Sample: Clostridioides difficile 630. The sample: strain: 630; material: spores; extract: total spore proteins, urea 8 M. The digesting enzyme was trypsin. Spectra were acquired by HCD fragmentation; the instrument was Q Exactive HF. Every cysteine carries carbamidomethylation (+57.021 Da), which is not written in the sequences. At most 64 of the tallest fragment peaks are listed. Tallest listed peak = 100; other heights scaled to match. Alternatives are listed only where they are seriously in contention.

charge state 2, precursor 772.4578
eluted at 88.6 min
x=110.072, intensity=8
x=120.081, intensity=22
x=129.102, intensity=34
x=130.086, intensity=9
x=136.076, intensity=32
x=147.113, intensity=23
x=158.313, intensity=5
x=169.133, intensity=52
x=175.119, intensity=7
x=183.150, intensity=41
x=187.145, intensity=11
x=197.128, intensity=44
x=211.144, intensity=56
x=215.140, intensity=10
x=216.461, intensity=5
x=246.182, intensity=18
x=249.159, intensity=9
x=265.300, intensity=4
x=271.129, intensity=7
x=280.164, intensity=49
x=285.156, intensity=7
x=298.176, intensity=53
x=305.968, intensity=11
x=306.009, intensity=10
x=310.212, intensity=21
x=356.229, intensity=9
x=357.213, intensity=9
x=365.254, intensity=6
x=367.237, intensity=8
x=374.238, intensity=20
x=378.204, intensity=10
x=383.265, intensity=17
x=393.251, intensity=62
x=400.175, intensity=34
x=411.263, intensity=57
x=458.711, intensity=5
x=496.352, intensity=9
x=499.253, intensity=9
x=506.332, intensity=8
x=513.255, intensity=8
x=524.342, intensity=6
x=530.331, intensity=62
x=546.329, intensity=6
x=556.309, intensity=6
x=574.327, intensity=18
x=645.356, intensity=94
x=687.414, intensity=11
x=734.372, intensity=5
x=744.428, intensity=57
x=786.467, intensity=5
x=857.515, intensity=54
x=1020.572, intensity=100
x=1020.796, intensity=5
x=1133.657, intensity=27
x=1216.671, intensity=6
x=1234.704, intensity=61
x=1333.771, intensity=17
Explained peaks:
  147.11 y1
  246.18 y2
  374.24 y3
  530.33 y5
  645.36 y6
  744.43 y7
  857.52 y8
  1020.57 y9
  1133.66 y10
  1234.70 y11
  1333.77 y12
  211.14 b2
  310.21 b3
  411.26 b4
  524.34 b5
  687.41 b6
  129.10 y1-H2O
  130.09 y1-NH3
  356.23 y3-H2O
  357.21 y3-NH3
  393.25 b4-H2O
  506.33 b5-H2O
  183.15 a2
  383.27 a4
  496.35 a5
  169.13 int(PV-CO)
  187.15 int(TI-CO)
  197.13 int(PV)
  215.14 int(TI)
  280.16 int(PVT-H2O)
  285.16 int(GVQ)
  298.18 int(PVT)
  378.20 int(TIY)
  574.33 int(PVTIY)
  136.08 immonium Y
Candidate peptides:
* IPVTIYLVN(deam)GVQVK - 99%
PTMs: deamidation on N9; Chemical formula: C73H122N16O20; Calculated monoisotopic mass: 1542.9021 Da; Precursor error: -0.7 ppm; Share of listed intensity explained: 86%; Backbone bonds with an ion: 11 of 13; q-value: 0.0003; Protein match: RNA-binding protein Hfq (hfq, Q187T2); Taxon: Clostridioides difficile; Neutral mass: 1542.901 Da